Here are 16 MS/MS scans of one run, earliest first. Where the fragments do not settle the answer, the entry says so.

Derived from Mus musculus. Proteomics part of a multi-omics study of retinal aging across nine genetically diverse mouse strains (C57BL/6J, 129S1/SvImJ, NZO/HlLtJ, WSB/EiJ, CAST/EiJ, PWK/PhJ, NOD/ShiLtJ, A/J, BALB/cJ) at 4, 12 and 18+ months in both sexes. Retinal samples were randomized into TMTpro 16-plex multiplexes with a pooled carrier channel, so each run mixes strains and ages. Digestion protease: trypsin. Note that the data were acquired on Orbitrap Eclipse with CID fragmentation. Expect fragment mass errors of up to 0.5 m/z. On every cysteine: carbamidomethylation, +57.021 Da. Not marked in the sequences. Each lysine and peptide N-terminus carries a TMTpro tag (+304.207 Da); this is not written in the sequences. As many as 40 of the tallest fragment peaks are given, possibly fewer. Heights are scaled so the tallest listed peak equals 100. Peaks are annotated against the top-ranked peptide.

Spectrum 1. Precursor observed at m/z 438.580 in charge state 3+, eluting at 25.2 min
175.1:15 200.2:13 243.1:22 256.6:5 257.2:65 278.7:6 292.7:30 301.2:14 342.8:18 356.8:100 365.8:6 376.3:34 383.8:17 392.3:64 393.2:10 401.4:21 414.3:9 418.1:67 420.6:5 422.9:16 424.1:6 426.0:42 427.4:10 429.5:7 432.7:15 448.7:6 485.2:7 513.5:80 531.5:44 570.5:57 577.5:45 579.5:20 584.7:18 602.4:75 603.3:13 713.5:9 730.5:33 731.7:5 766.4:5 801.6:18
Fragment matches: 175.1 -> y1 +R, 418.1 -> y3 +QD, 531.5 -> y4 +L, 602.4 -> y5 +A, 730.5 -> y6 +Q, 365.8 -> y6++, 801.6 -> y7 +A, 401.4 -> y7++, 376.3 -> b1 +A, 513.5 -> b2 +H, 356.8 -> b4++ +AQ, 392.3 -> b5++ +A, 448.7 -> b6++ +L, 570.5 -> b8++ +QD, 713.5 -> y6-NH3, 292.7 -> b3++ or y5-H2O++, 432.7 -> parent-H2O+++, 603.3 -> y5 iso1
Leading candidate: AHAQALQDR
Posterior probability: 99%
Calculated mass: 1312.7172 Da | Intensity explained: 65% | Cleavages seen: 7 of 8 | Protein match: Rootletin (Crocc, Q8CJ40) | Species: Mus musculus | Specificity: one end was not made by the enzyme | Order not fixed by the main ion series: Q7-D8

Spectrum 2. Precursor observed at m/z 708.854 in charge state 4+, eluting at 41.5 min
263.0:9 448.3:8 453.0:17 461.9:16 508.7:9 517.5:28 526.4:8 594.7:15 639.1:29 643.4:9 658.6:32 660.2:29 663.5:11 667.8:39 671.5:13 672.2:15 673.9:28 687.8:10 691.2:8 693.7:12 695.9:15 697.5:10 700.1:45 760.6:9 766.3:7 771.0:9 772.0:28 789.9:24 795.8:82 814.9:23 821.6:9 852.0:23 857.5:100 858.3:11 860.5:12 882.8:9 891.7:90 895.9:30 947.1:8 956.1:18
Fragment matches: 263.0 -> y2 +DE, 448.3 -> y4 +GQ, 860.5 -> y8, 891.7 -> y11++ +GKK, 956.1 -> y12++ +E, 671.5 -> y13+++ +T, 821.6 -> b5, 771.0 -> b9++, 658.6 -> b10+++ +K, 795.8 -> b14+++, 814.9 -> b15+++ +G, 857.5 -> b16+++ +Q, 895.9 -> b17+++ +D, 947.1 -> y12-H2O++
Leading candidate: DTGENTEGKKD[Dehydrated]EDAGQDE
Posterior probability: 35%
Competing matches: DTGENTEGKKDED[Dehydrated]AGQDE (prob. 30%); DTGENTEGKKDE[Dehydrated]DAGQDE (prob. 15%)
The fragments leave the site open.

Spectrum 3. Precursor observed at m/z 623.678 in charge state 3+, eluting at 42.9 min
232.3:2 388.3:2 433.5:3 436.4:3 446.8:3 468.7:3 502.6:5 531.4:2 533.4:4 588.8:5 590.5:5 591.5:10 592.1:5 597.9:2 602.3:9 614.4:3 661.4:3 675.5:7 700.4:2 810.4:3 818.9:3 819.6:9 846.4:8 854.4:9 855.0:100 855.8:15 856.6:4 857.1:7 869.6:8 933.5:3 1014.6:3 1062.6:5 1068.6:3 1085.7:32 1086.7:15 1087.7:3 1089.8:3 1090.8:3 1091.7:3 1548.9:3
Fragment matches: 468.7 -> y5++, 533.4 -> y6++ +E, 597.9 -> y7++ +E, 433.5 -> b1 +Q, 675.5 -> b3 +LE, 933.5 -> b5 +EE, 1062.6 -> b6 +E, 590.5 -> y2-NH3
Leading candidate: QLEEEEEAKR
Posterior probability: 90%
Calculated mass: 1868.0137 Da | Intensity explained: 10% | Cleavages seen: 5 of 9 | Protein match: Myosin-9 (Myh9, Q8VDD5) | Species: Mus musculus | Specificity: one end was not made by the enzyme | Order not fixed by the main ion series: L2-E3, E7-R10

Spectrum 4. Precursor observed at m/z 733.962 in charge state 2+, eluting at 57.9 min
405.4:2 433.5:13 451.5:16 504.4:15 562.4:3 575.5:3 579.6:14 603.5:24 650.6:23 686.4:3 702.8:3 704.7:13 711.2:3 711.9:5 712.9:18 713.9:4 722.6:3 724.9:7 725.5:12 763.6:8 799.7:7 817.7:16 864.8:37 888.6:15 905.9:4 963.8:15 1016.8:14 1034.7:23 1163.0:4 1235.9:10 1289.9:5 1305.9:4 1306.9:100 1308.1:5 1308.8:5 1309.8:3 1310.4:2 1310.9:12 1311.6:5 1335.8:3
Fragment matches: 451.5 -> y1 +K, 579.6 -> y2 +Q, 650.6 -> y3 +A, 763.6 -> y4 +L, 864.8 -> y5 +T, 963.8 -> y6 +V, 1034.7 -> y7 +A, 504.4 -> b2 +QA, 603.5 -> b3 +V, 704.7 -> b4 +T, 817.7 -> b5 +L, 888.6 -> b6 +A, 1016.8 -> b7 +Q, 799.7 -> b5-H2O, 405.4 -> a1, 575.5 -> a3, 433.5 -> b1 or y1-H2O
Leading candidate: QAVTLAQK
Posterior probability: 99%
Calculated mass: 1465.9114 Da | Intensity explained: 53% | Cleavages seen: 7 of 7 | Protein match: Succinate--CoA ligase [ADP-forming] subunit beta, mitochondrial (Sucla2, Q9Z2I9) | Species: Mus musculus | Specificity: one end was not made by the enzyme | Order not fixed by the main ion series: none

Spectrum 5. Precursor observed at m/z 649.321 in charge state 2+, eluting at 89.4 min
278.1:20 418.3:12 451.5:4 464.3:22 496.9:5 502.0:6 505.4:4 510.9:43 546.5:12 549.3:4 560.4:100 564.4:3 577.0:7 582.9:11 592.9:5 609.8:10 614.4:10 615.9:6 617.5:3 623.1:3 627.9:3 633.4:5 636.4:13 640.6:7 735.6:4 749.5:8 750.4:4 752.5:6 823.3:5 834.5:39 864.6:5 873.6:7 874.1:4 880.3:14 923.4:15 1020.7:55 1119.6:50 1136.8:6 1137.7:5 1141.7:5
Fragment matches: 278.1 -> y2 +VC, 464.3 -> y3 +W, 752.5 -> y6 +CGA, 880.3 -> y7 +Q, 418.3 -> b1 +I, 546.5 -> b2 +Q, 834.5 -> b5 +CGA, 1020.7 -> b6 +W, 1119.6 -> b7 +V, 640.6 -> parent-H2O++
Leading candidate: IQCGAWVC
Posterior probability: 98%
Calculated mass: 1296.6280 Da | Intensity explained: 43% | Cleavages seen: 5 of 7 | Specificity: one end was not made by the enzyme | Order not fixed by the main ion series: C3-A5

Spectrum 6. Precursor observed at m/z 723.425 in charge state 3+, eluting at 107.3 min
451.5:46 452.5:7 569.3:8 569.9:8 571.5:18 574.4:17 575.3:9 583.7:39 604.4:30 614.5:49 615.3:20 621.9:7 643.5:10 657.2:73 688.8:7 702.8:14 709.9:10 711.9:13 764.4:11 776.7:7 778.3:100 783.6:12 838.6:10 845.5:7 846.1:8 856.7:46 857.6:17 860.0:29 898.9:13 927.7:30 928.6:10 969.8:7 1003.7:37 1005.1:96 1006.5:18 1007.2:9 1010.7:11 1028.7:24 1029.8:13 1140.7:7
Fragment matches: 451.5 -> y1 +K, 614.5 -> y2 +Y, 856.7 -> y4 +EL, 1003.7 -> y5 +F, 1140.7 -> y6 +H, 604.4 -> b3 +AVE, 927.7 -> b6 +LPL, 1028.7 -> b7 +T, 583.7 -> b8++ +H, 657.2 -> b9++ +F, 778.3 -> b11++ +EL, 1010.7 -> b7-H2O, 838.6 -> y4-H2O or y11-H2O++, 452.5 -> y1 iso1, 615.3 -> y2 iso1, 857.6 -> y4 iso1, 928.6 -> b6 iso1, 1029.8 -> b7 iso1
Leading candidate: AVELPLTHFELYK
Posterior probability: 99%
Calculated mass: 2167.2538 Da | Intensity explained: 63% | Cleavages seen: 7 of 12 | Protein match: 26S proteasome regulatory subunit 6B (Psmc4, P54775) | Species: Mus musculus | Specificity: one end was not made by the enzyme | Order not fixed by the main ion series: A1-E3, L4-L6, E10-L11

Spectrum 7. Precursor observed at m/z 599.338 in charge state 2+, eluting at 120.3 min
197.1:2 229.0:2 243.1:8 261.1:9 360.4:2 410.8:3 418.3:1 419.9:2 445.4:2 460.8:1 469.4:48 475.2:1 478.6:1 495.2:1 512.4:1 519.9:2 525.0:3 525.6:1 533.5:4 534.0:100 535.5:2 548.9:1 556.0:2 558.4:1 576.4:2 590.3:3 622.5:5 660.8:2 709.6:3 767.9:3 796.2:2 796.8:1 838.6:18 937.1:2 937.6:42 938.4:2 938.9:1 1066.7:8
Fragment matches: 261.1 -> y2 +EL, 360.4 -> y3 +V, 622.5 -> b3 +LGF, 709.6 -> b4 +S, 838.6 -> b5 +E, 937.6 -> b6 +V, 1066.7 -> b7 +E, 243.1 -> y2-H2O, 590.3 -> parent-H2O++
Leading candidate: LGFSEVEL
Posterior probability: 99%
Calculated mass: 1196.6613 Da | Intensity explained: 34% | Cleavages seen: 5 of 7 | Protein match: Creatine kinase B-type (Ckb, Q04447) | Species: Mus musculus | Specificity: one end was not made by the enzyme | Order not fixed by the main ion series: L1-F3

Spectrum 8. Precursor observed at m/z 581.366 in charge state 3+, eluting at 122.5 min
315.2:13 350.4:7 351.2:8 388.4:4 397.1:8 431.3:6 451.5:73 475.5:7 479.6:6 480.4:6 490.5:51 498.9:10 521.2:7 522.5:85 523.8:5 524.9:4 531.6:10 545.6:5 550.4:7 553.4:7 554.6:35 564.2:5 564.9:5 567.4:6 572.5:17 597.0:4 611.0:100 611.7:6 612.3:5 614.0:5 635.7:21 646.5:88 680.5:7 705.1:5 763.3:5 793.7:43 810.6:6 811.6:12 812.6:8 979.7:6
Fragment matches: 451.5 -> y1 +K, 522.5 -> y2 +A, 635.7 -> y3 +L, 475.5 -> y5++ +WQ, 567.4 -> b2 +YV, 680.5 -> b3 +I, 793.7 -> b4 +L, 979.7 -> b5 +W, 490.5 -> b5++, 554.6 -> b6++ +Q, 611.0 -> b7++ +L, 646.5 -> b8++ +A
Leading candidate: YVILWQLAK
Posterior probability: 99%
Calculated mass: 1741.0788 Da | Intensity explained: 73% | Cleavages seen: 7 of 8 | Protein match: Cohesin subunit SA-2 (Stag2, O35638) | Species: Mus musculus | Specificity: one end was not made by the enzyme | Order not fixed by the main ion series: Y1-V2

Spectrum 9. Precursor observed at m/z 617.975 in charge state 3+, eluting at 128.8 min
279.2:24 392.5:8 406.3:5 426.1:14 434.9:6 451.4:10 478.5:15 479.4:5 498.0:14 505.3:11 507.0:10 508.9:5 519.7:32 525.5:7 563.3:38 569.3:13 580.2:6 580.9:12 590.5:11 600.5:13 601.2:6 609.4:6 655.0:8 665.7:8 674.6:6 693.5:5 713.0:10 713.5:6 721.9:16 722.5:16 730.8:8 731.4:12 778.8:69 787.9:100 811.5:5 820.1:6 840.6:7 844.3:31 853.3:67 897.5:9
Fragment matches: 279.2 -> y2 +ME, 505.3 -> y4 +LL, 693.5 -> y6 +TS, 897.5 -> y8 +GF, 811.5 -> b6, 478.5 -> b8++ +GS, 507.0 -> b9++ +G, 674.6 -> b12++ +FTS, 853.3 -> b15++ +LLM, 498.0 -> b9-H2O++, 778.8 -> b14-H2O++, 844.3 -> b15-H2O++, 392.5 -> b1 or y3, 721.9 -> b13-H2O++ or y15-H2O++
Leading candidate: SFGGGTGSGFTSLLME
Posterior probability: 90%
Calculated mass: 1850.9045 Da | Intensity explained: 44% | Cleavages seen: 7 of 15 | Specificity: one end was not made by the enzyme | Order not fixed by the main ion series: S1-T6, G7-S8, T11-S12

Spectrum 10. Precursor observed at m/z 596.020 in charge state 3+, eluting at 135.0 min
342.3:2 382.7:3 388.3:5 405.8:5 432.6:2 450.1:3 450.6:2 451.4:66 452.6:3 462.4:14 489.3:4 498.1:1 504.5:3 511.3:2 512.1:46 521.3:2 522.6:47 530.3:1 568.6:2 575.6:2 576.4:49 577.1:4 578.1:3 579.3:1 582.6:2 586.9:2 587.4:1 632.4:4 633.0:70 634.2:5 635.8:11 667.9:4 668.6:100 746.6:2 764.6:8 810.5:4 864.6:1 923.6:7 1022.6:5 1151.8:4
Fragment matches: 451.4 -> y1 +K, 522.6 -> y2 +A, 635.8 -> y3 +L, 764.6 -> y4 +E, 810.5 -> b4, 405.8 -> b4++, 923.6 -> b5 +L, 462.4 -> b5++, 1022.6 -> b6 +V, 512.1 -> b6++, 1151.8 -> b7 +E, 576.4 -> b7++, 633.0 -> b8++ +L, 668.6 -> b9++ +A, 504.5 -> y2-H2O, 746.6 -> y4-H2O, 452.6 -> y1 iso1
Leading candidate: VM[Oxidation]QMLVELAK
Posterior probability: 50%
Competing matches: VMQM[Oxidation]LVELAK (prob. 45%)
The fragments leave the site open.

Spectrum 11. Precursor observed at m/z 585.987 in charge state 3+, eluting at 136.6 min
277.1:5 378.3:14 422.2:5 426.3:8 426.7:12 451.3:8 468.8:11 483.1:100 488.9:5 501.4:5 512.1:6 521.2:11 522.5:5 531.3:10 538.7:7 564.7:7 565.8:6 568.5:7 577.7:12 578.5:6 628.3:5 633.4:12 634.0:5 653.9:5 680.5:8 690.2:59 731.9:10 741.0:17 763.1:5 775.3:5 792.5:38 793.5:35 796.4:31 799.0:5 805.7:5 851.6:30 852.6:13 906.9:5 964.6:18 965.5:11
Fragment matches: 277.1 -> y2 +EE, 378.3 -> y3 +T, 792.5 -> y7, 680.5 -> b3 +LYV, 851.6 -> b5 +GN, 964.6 -> b6 +I, 483.1 -> b6++, 633.4 -> b9++ +PFG, 690.2 -> b10++ +I, 522.5 -> b7-H2O++, 796.4 -> b12-H2O++, 531.3 -> b7++ or y5-NH3, 852.6 -> b5 iso1, 965.5 -> b6 iso1
Leading candidate: LYVGNIPFGITEE
Posterior probability: 90%
Calculated mass: 1754.9415 Da | Intensity explained: 62% | Cleavages seen: 6 of 12 | Protein match: Splicing factor U2AF 65 kDa subunit (U2af2, P26369) | Species: Mus musculus | Specificity: one end was not made by the enzyme | Order not fixed by the main ion series: L1-V3, G4-N5, P7-G9

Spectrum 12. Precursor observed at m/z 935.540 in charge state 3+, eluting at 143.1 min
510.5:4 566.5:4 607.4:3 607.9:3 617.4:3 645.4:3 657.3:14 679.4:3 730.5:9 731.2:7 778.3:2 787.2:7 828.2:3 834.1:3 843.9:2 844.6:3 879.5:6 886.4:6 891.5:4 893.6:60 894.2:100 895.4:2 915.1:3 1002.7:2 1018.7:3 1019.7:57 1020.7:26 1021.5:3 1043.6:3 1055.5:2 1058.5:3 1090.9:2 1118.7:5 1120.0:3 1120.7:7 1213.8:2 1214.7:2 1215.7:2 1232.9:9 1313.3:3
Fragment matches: 566.5 -> y2 +KD, 679.4 -> y3 +L, 1019.7 -> y6 +PEN, 510.5 -> y6++, 1118.7 -> y7 +V, 1232.9 -> y8 +N, 645.4 -> b3 +NLI, 1213.8 -> b9, 657.3 -> b10++ +V, 730.5 -> b11++ +F, 787.2 -> b12++ +L, 893.6 -> b14++ +NV, 1002.7 -> y6-NH3, 1020.7 -> y6 iso1
Leading candidate: NLISPDLGVVFLNVPENLKD
Posterior probability: 90%
Calculated mass: 2803.5981 Da | Intensity explained: 53% | Cleavages seen: 9 of 19 | Protein match: Microtubule-associated protein 1B (Map1b, P14873) | Species: Mus musculus | Specificity: one end was not made by the enzyme | Order not fixed by the main ion series: N1-I3, S4-V9, P15-N17, K19-D20

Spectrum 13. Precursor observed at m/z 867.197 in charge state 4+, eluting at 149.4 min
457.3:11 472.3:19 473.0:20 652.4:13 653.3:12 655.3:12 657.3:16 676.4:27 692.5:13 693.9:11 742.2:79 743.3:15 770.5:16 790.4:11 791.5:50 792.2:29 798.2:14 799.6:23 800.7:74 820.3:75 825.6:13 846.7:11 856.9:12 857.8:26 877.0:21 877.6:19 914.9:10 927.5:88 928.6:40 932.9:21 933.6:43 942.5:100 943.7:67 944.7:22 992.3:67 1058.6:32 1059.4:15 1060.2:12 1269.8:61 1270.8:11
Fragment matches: 676.4 -> y5, 846.7 -> y7 +GL, 472.3 -> y8++ +P, 1058.6 -> y9 +D, 800.7 -> y14++, 856.9 -> y15++ +L, 652.4 -> b3 +VTF, 799.6 -> b4 +F, 927.5 -> b5 +Q, 742.2 -> b10++, 791.5 -> b11++ or y14-H2O++, 928.6 -> b5 iso1, 1059.4 -> y9 iso1
Leading candidate: VTFFQPDDEVVGILPLDSEDPGLCEVIR with an M+2 precursor
Posterior probability: 90%
Calculated mass: 3462.7553 Da | Intensity explained: 39% | Cleavages seen: 10 of 27 | Protein match: Quinone oxidoreductase-like protein 1 (Cryzl1, Q921W4) | Species: Mus musculus | Order not fixed by the main ion series: V1-F3, P6-V10, V11-I13, P15-E19, G22-L23, C24-R28

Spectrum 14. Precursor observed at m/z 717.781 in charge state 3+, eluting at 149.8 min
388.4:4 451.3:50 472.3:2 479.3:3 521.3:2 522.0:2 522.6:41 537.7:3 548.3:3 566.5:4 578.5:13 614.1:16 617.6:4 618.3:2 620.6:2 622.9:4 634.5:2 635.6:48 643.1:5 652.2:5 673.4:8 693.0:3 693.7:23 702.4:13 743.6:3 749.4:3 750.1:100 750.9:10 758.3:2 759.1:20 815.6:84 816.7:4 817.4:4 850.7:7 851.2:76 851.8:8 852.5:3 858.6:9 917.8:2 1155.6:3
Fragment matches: 451.3 -> y1 +K, 522.6 -> y2 +A, 635.6 -> y3 +L, 743.6 -> b4, 858.6 -> b5 +D, 1155.6 -> b8 +PEA, 578.5 -> b8++, 652.2 -> b9++ +F, 702.4 -> b10++ +T, 759.1 -> b11++ +I, 815.6 -> b12++ +L, 851.2 -> b13++ +A, 617.6 -> y3-H2O, 643.1 -> b9-H2O++, 693.7 -> b10-H2O++, 750.1 -> b11-H2O++
Leading candidate: LLVLDPEAFTILAK
Posterior probability: 90%
Calculated mass: 2150.3212 Da | Intensity explained: 83% | Cleavages seen: 8 of 13 | Protein match: BBSome complex member BBS1 (Bbs1, Q3V3N7) | Species: Mus musculus | Specificity: one end was not made by the enzyme | Order not fixed by the main ion series: L1-L4, P6-A8

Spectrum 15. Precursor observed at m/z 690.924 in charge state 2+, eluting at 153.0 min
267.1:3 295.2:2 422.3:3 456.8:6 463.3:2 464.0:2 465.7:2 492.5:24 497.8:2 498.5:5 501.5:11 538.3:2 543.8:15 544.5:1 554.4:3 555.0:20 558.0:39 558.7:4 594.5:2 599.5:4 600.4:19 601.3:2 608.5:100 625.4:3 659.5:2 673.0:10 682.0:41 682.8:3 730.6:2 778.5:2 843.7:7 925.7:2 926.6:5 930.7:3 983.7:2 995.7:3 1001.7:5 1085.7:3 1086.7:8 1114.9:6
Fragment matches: 267.1 -> y2 +TF, 659.5 -> b4, 730.6 -> b5 +A, 843.7 -> b6 +L, 930.7 -> b7 +S, 1001.7 -> b8 +A, 1114.9 -> b9 +L, 983.7 -> b8-H2O, 1086.7 -> a9, 682.0 -> parent-H2O++
Leading candidate: AGLLALSALTF
Posterior probability: 90%
Calculated mass: 1379.8349 Da | Intensity explained: 21% | Cleavages seen: 6 of 10 | Protein match: Succinate dehydrogenase [ubiquinone] cytochrome b small subunit, mitochondrial (Sdhd, Q9CXV1) | Species: Mus musculus | Specificity: one end was not made by the enzyme | Order not fixed by the main ion series: A1-L4, T10-F11

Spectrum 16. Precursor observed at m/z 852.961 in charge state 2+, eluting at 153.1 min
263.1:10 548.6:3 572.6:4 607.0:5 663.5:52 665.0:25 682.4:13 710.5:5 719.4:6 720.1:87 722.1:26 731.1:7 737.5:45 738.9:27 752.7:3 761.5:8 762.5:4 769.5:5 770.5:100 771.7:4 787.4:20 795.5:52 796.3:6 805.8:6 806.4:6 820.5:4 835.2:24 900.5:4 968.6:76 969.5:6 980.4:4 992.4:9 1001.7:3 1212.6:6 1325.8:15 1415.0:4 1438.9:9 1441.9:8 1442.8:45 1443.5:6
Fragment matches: 737.5 -> y6, 900.5 -> y7 +Y, 1001.7 -> y8 +T, 968.6 -> b6, 1325.8 -> b9 +PFL, 1438.9 -> b10 +L, 719.4 -> y6-H2O, 787.4 -> b5-H2O, 969.5 -> b6 iso1
Leading candidate: LGDNTYPFLLTF
Posterior probability: 99%
Calculated mass: 1703.9095 Da | Intensity explained: 25% | Cleavages seen: 5 of 11 | Protein match: S-arrestin (Sag, P20443) | Species: Mus musculus | Specificity: one end was not made by the enzyme | Order not fixed by the main ion series: L1-N4, P7-L9, T11-F12